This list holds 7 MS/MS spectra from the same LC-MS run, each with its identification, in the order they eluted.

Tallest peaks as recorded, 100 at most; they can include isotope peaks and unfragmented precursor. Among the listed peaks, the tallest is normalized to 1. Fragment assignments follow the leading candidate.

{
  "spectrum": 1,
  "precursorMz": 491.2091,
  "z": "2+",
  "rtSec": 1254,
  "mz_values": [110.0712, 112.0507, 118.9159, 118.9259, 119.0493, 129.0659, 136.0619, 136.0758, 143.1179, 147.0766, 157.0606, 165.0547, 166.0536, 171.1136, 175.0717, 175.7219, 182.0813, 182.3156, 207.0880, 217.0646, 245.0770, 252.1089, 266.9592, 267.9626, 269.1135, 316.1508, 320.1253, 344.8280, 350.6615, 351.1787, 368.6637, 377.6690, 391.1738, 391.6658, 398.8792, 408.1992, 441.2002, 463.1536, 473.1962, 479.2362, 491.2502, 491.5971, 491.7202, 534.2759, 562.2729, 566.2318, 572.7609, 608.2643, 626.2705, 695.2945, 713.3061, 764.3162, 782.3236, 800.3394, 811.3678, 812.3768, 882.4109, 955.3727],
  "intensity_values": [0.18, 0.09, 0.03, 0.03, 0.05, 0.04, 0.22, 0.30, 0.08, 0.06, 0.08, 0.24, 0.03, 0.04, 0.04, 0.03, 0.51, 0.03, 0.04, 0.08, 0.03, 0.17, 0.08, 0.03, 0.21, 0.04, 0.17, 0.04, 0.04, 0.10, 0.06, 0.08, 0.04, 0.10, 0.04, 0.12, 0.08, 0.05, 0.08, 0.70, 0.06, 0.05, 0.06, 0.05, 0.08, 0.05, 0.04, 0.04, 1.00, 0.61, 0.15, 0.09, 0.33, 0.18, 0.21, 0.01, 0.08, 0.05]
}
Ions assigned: y1 (182.0813), y2 (269.1135), b2 (252.1089), b3 (351.1787), b4 (408.1992), b5 (479.2362), b6 (626.2705), b7 (713.3061), b8 (800.3394), b4-NH3 (391.1738), b6-CH4SO (562.2729), b6-H2O (608.2643), b7-H2O (695.2945), b8-H2O (782.3236), b8-H2O^2 (391.6658), int GA (129.0659), int SS-CO (147.0766), int SS-H2O (157.0606), int SS (175.0717), imm H (110.0712), imm Y (136.0758)
Call: HNVGAM[+15.9949]SSY (confidence 99%)
Mods: oxidation on M6
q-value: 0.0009
Organism: Homo sapiens
Order taken from the database: H1-N2

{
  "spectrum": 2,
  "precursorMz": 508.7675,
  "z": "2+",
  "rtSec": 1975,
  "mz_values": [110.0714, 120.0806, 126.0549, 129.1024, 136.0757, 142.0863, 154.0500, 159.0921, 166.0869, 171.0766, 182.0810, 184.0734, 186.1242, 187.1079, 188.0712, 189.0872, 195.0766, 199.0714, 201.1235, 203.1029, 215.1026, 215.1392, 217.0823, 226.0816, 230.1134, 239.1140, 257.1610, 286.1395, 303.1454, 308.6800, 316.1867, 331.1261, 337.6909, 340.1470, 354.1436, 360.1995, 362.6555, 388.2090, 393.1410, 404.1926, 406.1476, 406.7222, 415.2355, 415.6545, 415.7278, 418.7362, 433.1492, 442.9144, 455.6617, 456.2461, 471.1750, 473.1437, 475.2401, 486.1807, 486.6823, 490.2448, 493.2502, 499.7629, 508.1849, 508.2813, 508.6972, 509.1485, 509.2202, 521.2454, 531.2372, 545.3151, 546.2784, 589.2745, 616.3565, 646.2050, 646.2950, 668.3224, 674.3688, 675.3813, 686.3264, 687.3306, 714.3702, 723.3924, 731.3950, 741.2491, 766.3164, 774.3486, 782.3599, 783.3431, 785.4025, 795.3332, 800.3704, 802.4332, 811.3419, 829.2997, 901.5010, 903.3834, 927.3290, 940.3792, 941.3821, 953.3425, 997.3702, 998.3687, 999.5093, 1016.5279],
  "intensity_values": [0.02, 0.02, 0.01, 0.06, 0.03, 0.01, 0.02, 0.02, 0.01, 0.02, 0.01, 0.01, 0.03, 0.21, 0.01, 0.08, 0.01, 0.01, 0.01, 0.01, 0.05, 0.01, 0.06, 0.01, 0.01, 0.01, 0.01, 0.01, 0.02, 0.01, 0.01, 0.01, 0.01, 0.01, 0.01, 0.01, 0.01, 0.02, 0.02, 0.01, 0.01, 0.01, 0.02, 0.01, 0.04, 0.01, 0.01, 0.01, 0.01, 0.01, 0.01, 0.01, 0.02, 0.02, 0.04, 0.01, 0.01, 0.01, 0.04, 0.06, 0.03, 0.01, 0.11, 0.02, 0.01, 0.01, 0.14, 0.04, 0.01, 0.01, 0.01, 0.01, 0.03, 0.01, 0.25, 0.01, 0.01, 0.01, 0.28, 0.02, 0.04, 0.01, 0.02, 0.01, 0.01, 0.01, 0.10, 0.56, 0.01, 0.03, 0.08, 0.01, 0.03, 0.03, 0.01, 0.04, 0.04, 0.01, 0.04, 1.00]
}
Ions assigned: y3 (475.2401), y4 (546.2784), y5 (674.3688), y5^2 (337.6909), y6 (731.3950), y7 (802.4332), y8 (901.5010), b2 (215.1026), b3 (286.1395), b8^2 (406.7222), y6-NH3 (714.3702), y7-NH3 (785.4025), a2 (187.1079), prec-H2O^2 (499.7629), prec (1016.5279), int AGK (257.1610), imm W (159.0921)
Call: DVAGKANRW (confidence 99%)
Mods: none
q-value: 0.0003
Organism: Homo sapiens
Order taken from the database: N7-R8
Likely also present: SENPGQTHF (2+, m/z 508.73): y1 (166.0869), b2 (217.0823), y2 (303.1454), b3 (331.1261), y3 (404.1926), y5 (589.2745), y6 (686.3264), y7 (800.3704)

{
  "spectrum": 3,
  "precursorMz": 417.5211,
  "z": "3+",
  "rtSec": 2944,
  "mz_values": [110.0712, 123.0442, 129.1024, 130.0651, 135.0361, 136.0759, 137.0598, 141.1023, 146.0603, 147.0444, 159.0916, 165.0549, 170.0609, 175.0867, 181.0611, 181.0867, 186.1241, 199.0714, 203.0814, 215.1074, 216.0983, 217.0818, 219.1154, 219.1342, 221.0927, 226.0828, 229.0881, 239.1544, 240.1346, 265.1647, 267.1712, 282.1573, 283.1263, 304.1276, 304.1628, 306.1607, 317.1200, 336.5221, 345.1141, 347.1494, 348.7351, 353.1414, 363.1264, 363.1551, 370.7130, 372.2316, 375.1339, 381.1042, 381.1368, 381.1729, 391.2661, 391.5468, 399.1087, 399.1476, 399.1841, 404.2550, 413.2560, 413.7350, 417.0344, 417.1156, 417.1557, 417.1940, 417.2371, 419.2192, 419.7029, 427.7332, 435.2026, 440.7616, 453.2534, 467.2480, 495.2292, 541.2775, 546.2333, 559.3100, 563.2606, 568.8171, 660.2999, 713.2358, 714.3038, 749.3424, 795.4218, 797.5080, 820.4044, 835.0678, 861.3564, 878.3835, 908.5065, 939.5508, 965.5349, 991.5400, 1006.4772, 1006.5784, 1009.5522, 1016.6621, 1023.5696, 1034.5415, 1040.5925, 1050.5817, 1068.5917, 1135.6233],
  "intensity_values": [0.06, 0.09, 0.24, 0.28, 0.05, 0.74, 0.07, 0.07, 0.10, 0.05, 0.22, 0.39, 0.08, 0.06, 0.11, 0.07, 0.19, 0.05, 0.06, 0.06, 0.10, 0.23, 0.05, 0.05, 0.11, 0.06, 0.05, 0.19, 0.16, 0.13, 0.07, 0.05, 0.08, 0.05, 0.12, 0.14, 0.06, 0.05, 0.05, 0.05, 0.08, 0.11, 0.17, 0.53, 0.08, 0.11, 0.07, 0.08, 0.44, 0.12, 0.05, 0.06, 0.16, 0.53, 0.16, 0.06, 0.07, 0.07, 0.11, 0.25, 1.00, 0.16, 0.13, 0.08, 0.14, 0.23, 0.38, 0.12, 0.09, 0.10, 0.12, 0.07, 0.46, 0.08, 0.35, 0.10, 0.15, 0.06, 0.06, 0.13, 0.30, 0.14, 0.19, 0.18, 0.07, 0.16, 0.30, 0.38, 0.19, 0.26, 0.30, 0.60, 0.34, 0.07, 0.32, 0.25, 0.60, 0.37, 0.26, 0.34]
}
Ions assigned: y2 (306.1607), y3 (435.2026), y4 (563.2606), y5 (749.3424), y6 (878.3835), y7 (1006.4772), y3-H2O (417.1940), y4-NH3 (546.2333), y6-NH3 (861.3564), y7-NH3^2 (495.2292), a2 (217.0818), imm W (159.0916)
Call: DEKEWQERM (confidence 99%)
Mods: none
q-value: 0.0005
Organism: Homo sapiens
Order taken from the database: D1-E2, R8-M9

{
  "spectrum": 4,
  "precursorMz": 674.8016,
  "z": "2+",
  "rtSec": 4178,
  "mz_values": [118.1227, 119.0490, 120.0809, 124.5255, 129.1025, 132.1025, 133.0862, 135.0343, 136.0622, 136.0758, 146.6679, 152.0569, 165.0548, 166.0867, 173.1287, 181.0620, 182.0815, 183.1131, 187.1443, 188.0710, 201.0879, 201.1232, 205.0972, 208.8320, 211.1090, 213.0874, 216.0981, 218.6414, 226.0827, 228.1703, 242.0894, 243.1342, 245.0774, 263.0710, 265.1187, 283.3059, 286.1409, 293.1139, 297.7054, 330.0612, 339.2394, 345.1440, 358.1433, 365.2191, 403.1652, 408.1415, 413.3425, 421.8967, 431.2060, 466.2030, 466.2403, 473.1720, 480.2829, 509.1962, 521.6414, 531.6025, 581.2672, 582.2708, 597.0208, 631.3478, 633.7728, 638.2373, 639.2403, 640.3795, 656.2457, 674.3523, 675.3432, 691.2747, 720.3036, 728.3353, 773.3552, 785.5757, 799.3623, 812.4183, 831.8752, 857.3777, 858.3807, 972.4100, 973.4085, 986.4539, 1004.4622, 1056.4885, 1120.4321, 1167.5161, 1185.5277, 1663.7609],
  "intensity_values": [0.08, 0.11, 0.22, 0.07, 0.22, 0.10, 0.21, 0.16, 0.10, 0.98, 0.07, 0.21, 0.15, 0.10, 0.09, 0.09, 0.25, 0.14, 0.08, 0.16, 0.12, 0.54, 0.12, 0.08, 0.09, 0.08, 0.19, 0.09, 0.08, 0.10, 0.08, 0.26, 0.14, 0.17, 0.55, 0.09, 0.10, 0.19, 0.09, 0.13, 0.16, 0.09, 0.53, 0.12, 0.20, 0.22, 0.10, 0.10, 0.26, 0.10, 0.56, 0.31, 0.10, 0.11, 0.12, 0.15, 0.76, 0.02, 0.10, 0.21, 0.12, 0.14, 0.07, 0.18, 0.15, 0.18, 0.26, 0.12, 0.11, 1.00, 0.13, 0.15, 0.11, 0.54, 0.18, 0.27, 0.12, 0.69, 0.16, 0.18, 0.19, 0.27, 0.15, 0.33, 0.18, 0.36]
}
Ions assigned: y1 (182.0815), y2 (345.1440), y6 (812.4183), y8 (1056.4885), y9 (1185.5277), b2 (293.1139), b3 (408.1415), b8 (1004.4622), b9 (1167.5161), b8-H2O (986.4539), a2 (265.1187), int PLK (339.2394), int PLKEY (631.3478), imm Y (136.0758)
Call: YEDEPLKEYY (confidence 99%)
Mods: none
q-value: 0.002
Organism: Homo sapiens
Order taken from the database: P5-E8
Likely also present: EVM[+15.9949]DEFDGRSF (2+, m/z 674.28): y1 (166.0867), y4 (466.2403), y5 (581.2672), y6 (728.3353), y7 (857.3777), y8 (972.4100)

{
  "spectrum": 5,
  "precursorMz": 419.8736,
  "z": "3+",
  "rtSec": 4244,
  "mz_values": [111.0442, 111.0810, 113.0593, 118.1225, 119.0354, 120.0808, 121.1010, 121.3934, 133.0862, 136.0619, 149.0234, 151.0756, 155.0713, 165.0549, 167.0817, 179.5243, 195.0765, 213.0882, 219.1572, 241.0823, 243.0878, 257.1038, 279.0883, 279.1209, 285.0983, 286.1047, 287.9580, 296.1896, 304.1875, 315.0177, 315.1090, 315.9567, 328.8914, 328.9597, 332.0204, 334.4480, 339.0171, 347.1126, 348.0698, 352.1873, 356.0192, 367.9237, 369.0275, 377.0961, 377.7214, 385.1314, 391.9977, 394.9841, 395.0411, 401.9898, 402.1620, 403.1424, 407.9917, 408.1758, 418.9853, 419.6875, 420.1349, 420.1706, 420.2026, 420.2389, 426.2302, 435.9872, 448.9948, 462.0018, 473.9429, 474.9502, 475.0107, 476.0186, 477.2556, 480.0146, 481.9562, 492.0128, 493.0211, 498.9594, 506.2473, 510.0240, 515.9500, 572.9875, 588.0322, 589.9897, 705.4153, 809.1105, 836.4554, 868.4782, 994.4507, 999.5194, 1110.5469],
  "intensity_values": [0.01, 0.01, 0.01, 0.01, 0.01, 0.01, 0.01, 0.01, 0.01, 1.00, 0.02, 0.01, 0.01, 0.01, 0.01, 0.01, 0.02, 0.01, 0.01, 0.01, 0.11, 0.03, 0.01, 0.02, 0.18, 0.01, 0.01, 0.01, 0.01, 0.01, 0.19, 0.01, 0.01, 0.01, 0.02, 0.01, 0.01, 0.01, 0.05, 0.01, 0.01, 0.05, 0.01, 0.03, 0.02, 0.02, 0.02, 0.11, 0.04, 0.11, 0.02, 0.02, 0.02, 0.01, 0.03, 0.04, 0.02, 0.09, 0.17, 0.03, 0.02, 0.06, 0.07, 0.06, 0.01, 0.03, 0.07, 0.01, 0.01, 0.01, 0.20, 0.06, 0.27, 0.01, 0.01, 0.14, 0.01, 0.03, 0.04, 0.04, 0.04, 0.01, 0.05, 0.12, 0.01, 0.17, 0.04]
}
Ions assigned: y4^2 (304.1875), y5^2 (377.7214), y6 (868.4782), y7 (999.5194), y3-NH3 (477.2556), y6-NH3^2 (426.2302), y8-H2O (1110.5469), b2-H2O (241.0823), imm F (120.0808)
Call: EEMNFLRRY (confidence 90%)
Mods: none
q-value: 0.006
Organism: Homo sapiens
Order taken from the database: L6-Y9

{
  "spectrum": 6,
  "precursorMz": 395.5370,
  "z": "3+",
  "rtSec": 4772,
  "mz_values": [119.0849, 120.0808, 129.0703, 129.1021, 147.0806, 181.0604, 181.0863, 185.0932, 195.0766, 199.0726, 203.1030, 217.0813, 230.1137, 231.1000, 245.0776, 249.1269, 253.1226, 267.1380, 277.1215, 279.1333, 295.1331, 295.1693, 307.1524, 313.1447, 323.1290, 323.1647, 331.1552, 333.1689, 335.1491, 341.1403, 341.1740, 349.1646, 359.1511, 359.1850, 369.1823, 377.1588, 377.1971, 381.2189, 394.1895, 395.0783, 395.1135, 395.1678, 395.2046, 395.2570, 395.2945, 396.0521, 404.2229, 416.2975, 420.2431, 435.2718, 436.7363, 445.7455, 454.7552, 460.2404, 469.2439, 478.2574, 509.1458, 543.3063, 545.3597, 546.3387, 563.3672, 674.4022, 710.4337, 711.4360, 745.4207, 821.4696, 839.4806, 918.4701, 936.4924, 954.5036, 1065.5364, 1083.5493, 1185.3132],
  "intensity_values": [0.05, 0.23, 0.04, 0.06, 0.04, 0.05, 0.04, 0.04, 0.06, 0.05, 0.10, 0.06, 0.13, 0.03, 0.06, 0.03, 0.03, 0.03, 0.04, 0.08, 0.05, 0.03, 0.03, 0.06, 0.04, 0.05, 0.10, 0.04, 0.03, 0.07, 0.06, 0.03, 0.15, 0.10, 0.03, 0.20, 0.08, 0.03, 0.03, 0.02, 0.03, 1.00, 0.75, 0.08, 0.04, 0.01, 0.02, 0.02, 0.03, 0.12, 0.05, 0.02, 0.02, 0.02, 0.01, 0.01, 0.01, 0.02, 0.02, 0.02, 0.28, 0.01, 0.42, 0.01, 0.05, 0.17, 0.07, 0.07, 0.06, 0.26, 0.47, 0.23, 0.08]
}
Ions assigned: y3 (435.2718), y4 (563.3672), y5 (710.4337), y6 (839.4806), y6^2 (420.2431), y7 (954.5036), y8 (1083.5493), b2 (231.1000), y4-H2O (545.3597), y4-NH3 (546.3387), y6-H2O (821.4696), y7-H2O (936.4924), y7-NH3^2 (469.2439), y8-H2O (1065.5364), a2 (203.1030), int ED-CO (217.0813), int ED (245.0776), imm F (120.0808), y5 13C (711.4360)
Call: TEDEFKRLF (confidence 99%)
Mods: none
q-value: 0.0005
Organism: Homo sapiens
Order taken from the database: R7-F9

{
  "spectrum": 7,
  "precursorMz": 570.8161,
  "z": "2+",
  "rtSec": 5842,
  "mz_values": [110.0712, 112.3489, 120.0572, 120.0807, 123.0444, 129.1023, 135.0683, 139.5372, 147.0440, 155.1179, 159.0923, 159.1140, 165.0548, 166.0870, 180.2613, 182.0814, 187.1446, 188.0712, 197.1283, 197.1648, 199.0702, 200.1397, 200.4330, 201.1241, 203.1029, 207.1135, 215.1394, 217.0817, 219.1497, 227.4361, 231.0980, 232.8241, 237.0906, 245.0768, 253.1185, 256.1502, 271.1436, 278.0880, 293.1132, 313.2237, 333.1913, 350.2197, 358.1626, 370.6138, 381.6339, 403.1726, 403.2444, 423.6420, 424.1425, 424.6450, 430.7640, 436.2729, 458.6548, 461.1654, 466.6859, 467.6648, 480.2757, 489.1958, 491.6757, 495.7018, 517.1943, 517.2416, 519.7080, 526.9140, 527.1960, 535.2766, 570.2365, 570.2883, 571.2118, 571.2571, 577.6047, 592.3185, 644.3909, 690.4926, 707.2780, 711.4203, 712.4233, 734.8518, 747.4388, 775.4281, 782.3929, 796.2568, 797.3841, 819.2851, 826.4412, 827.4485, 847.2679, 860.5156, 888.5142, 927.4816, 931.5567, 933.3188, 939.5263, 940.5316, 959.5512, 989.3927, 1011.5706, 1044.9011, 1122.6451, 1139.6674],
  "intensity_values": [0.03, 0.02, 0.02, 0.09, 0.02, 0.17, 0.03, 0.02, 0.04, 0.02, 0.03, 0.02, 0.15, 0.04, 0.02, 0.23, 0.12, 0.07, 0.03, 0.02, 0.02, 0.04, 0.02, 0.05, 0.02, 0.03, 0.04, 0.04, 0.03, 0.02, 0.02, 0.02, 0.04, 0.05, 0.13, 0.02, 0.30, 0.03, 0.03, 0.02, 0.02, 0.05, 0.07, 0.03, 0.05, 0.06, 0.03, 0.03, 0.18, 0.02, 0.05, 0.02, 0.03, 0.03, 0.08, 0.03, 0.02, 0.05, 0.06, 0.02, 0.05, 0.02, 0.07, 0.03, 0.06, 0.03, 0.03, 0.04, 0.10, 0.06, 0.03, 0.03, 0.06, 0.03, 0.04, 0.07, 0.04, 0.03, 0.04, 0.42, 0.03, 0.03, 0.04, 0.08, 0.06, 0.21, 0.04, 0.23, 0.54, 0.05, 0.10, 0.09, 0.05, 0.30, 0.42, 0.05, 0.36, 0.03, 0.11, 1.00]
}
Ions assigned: y1 (182.0814), y2 (253.1185), b3 (403.2444), b6 (644.3909), b7 (775.4281), b8 (888.5142), b9 (959.5512), b9^2 (480.2757), a2 (219.1497), a7 (747.4388), a8 (860.5156), a9 (931.5567), imm F (120.0807)
Call: FVRIGAMLAY (confidence 98%)
Mods: none
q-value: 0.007
Order taken from the database: F1-R3, I4-A6

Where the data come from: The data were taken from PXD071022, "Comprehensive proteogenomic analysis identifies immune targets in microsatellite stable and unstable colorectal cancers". The sample derives from Homo sapiens. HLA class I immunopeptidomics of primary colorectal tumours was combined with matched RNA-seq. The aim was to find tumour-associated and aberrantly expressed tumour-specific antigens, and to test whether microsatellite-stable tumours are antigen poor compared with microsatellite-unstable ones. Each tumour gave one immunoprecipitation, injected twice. Sample conditions: material: primary tumor tissue (large intestine); clinical group: colorectal adenocarcinoma; extract: HLA class I peptides (W6/32 immunoprecipitation). Enzyme field: none; sample not digested. The instrument in this experiment was Orbitrap Ascend.